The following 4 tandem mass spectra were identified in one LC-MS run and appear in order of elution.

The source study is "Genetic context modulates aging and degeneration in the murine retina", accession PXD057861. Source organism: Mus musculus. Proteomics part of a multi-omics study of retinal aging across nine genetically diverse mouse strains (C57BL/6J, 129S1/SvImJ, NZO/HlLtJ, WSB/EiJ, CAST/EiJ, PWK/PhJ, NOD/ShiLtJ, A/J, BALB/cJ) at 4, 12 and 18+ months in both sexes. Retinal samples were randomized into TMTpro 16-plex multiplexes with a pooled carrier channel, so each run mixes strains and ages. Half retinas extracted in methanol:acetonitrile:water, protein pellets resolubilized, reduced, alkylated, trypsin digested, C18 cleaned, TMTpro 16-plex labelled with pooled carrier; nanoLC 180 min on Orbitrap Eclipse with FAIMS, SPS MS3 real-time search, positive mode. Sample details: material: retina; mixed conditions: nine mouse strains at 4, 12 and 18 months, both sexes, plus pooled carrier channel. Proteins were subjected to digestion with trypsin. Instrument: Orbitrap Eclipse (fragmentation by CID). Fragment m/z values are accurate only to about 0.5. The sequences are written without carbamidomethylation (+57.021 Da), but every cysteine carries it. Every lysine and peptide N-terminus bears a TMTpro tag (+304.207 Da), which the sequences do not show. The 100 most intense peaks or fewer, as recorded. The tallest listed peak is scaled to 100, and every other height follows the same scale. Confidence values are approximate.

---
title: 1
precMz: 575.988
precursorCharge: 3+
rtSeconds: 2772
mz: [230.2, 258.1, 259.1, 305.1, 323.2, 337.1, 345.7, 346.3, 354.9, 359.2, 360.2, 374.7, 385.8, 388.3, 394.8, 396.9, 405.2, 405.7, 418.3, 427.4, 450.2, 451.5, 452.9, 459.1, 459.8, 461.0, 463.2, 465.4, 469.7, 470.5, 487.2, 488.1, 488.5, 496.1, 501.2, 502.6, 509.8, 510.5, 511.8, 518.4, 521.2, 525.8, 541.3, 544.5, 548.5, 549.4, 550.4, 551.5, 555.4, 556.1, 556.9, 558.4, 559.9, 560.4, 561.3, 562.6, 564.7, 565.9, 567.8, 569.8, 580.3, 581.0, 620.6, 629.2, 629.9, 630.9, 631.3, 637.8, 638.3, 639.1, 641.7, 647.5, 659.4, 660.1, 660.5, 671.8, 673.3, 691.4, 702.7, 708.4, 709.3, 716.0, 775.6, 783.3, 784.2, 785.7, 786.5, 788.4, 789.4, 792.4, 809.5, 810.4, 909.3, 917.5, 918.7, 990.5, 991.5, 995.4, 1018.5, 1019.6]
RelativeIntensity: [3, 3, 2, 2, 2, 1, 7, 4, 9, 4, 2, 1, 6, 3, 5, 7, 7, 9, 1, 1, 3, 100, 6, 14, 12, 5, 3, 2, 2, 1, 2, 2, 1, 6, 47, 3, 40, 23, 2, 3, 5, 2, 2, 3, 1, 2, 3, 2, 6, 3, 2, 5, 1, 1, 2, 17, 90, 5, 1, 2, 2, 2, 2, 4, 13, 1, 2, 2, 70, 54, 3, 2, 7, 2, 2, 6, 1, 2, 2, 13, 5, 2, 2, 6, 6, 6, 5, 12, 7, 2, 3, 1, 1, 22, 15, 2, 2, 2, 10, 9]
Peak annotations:
m/z 451.5: y1
m/z 708.4: y3
m/z 354.9: y3^2+
m/z 809.5: y4
m/z 405.7: y4^2+
m/z 501.2: b2
m/z 659.4: b4
m/z 788.4: b5
m/z 917.5: b6
m/z 459.1: b6^2+
m/z 1018.5: b7
m/z 509.8: b7^2+
m/z 638.3: b9^2+
m/z 792.4: y4-17
m/z 564.7: b8-18^2+
m/z 709.3: y3 isotope
m/z 789.4: b5 isotope
m/z 810.4: y4 isotope
m/z 918.7: b6 isotope
Peptide: PVASEETQEK (near certain)

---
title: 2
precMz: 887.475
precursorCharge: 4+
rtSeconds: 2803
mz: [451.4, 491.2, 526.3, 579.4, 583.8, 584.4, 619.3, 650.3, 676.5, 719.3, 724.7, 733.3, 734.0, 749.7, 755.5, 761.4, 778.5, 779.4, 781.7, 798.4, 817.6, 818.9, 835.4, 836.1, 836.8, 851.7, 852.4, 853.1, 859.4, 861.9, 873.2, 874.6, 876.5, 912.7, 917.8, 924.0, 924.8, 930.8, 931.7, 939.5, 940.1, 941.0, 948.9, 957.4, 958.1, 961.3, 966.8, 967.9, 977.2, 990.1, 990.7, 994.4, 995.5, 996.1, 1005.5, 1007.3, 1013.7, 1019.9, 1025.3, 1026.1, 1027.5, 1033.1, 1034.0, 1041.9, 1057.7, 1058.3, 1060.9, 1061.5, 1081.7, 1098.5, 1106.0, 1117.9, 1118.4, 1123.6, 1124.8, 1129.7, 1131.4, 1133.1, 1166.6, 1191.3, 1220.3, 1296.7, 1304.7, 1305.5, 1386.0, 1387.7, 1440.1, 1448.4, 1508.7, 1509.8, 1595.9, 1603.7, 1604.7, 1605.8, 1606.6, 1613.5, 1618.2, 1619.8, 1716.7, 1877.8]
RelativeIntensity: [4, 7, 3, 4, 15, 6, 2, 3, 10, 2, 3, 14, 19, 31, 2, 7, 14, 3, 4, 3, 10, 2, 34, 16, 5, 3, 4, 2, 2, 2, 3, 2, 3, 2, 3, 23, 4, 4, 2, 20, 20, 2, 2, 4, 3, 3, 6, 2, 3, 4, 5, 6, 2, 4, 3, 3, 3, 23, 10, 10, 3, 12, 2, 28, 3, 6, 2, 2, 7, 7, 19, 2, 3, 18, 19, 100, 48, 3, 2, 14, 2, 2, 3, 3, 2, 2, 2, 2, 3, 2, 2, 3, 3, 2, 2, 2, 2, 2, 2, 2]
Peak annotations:
m/z 451.4: y1
m/z 579.4: y2
m/z 650.3: y3
m/z 778.5: y4
m/z 994.4: y6
m/z 749.7: y8^2+
m/z 835.4: y10^2+
m/z 957.4: y12^2+
m/z 1041.9: y14^2+
m/z 1098.5: y15^2+
m/z 1191.3: y17^2+
m/z 1019.9: y21^3+
m/z 491.2: b2
m/z 619.3: b4
m/z 526.3: b5^2+
m/z 1166.6: b6
m/z 583.8: b6^2+
m/z 676.5: b8^2+
m/z 817.6: b11^2+
m/z 939.5: b13^2+
m/z 1025.3: b15^2+
m/z 924.0: b19^3+
m/z 761.4: y4-17
m/z 876.5: y5-17
m/z 779.4: y4 isotope
m/z 995.5: y6 isotope
Peptide: ADAGKDANNPAEN(+0.98)GDAKTDQAQK (near certain)

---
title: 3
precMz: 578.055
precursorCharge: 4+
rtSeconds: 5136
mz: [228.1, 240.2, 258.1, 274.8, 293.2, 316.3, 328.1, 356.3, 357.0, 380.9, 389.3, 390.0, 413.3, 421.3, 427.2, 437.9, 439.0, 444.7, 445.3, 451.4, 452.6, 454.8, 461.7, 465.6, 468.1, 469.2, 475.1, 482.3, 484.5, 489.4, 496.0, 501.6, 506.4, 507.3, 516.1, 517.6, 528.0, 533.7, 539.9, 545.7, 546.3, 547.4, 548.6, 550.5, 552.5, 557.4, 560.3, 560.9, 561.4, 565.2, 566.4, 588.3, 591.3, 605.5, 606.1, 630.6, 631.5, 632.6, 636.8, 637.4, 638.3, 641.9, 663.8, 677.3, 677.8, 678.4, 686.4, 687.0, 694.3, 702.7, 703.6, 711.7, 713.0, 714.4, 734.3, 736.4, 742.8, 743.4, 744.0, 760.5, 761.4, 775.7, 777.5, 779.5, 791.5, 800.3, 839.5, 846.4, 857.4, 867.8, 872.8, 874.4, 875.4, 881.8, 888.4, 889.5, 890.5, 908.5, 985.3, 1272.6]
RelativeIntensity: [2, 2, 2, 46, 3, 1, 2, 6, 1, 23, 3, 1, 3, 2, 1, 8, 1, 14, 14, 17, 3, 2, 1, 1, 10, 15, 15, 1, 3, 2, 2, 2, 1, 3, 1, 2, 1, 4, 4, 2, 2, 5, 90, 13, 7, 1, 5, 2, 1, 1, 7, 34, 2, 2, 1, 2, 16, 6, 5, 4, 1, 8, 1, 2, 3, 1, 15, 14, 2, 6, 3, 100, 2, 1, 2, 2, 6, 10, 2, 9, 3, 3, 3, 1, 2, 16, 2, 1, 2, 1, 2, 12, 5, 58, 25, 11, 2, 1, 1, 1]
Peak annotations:
m/z 451.4: y1
m/z 548.6: y2
m/z 274.8: y2^2+
m/z 356.3: y3^2+
m/z 775.7: y11^2+
m/z 468.1: b1
m/z 631.5: b2
m/z 760.5: b3
m/z 380.9: b3^2+
m/z 888.4: b4
m/z 444.7: b4^2+
m/z 636.8: b8^2+
m/z 686.4: b9^2+
m/z 800.3: b11^2+
m/z 881.8: b12^2+
m/z 711.7: y10^2+ or y3
m/z 743.4: b10^2+ or b3-17
m/z 452.6: y1 isotope
m/z 632.6: b2 isotope
m/z 761.4: b3 isotope
m/z 889.5: b4 isotope
Peptide: YYEQPDN(+0.98)GVLNYPK (near certain)

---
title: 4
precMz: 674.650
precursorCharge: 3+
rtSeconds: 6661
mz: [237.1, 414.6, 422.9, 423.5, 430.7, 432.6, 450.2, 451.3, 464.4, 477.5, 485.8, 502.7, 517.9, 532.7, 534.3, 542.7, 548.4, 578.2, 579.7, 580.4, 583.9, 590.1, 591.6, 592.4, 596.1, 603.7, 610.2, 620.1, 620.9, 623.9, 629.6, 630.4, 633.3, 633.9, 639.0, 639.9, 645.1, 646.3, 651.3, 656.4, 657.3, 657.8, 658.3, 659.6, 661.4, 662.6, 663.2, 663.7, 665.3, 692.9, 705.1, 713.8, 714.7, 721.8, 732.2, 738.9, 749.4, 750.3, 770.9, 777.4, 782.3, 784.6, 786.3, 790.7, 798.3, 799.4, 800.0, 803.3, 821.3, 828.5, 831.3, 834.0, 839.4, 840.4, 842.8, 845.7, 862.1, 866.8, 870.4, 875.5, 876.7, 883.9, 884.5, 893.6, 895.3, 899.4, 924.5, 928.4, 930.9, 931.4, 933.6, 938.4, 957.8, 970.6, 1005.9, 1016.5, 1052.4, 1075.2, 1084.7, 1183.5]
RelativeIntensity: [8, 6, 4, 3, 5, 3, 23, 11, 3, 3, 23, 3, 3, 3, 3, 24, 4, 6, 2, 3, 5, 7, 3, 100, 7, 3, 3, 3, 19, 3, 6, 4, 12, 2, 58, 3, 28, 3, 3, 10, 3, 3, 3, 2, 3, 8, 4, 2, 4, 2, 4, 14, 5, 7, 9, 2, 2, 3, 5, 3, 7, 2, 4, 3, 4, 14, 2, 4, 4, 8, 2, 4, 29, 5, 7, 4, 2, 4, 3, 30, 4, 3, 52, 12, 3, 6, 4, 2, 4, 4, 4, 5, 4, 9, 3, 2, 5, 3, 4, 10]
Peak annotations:
m/z 237.1: y2
m/z 782.3: y7
m/z 839.4: y8
m/z 938.4: y9
m/z 828.5: b4
m/z 899.4: b5
m/z 450.2: b5^2+
m/z 970.6: b6
m/z 485.8: b6^2+
m/z 542.7: b7^2+
m/z 1183.5: b8
m/z 592.4: b8^2+
m/z 620.9: b9^2+
m/z 713.8: b10^2+
m/z 799.4: b12^2+
m/z 893.6: b14^2+
m/z 884.5: b14-18^2+
m/z 840.4: y8 isotope
Peptide: YDMNAANVGWNGSTFA (very likely)